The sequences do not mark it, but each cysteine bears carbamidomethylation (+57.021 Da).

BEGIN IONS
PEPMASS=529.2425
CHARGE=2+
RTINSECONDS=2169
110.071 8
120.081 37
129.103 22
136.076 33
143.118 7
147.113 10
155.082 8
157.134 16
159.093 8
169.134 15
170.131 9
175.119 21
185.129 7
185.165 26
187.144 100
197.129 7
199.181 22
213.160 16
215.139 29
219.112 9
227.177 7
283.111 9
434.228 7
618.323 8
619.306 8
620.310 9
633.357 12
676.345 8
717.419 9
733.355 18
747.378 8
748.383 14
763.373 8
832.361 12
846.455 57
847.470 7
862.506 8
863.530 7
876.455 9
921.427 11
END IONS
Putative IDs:
1. M(ox)YDWSLAR: good
Formula: C47H68N12O14S | Theoretical neutral mass: 1056.4699 Da | Precursor mass error: +0.5 ppm | Explained intensity: 12% | Order taken from the database: M1-Y2, D3-A7
Assigned peaks: y1 +R = 175.119 | y6 = 747.378 | a2 = 283.111 | immonium Y = 136.076 | immonium W = 159.093

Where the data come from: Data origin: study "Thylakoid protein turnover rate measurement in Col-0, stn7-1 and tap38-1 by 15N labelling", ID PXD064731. This one is from Arabidopsis thaliana. The study asks how state transitions affect thylakoid protein turnover in Arabidopsis. In vivo 15N labelling was used to measure turnover rates in wild type Col-0 and in stn7-1 and tap38-1 knockout mutants, which are locked in State I and State II respectively. Only two wild-type runs, at labelling time points T0 and T1, are present here. Thylakoid proteins reduced (TCEP), alkylated (iodoacetamide), trypsin in-solution digest, C18 desalting; nano-LC (Ultimate 3000, PepMap C18) on Orbitrap Exploris 240 with a long acetonitrile gradient; 15N metabolic labelling for turnover. The sample: strain: Col-0; genotype: wild type; treatment: 15N metabolic labelling. The protein sample was treated with trypsin for digestion. Measured on Orbitrap Exploris 240 (HCD).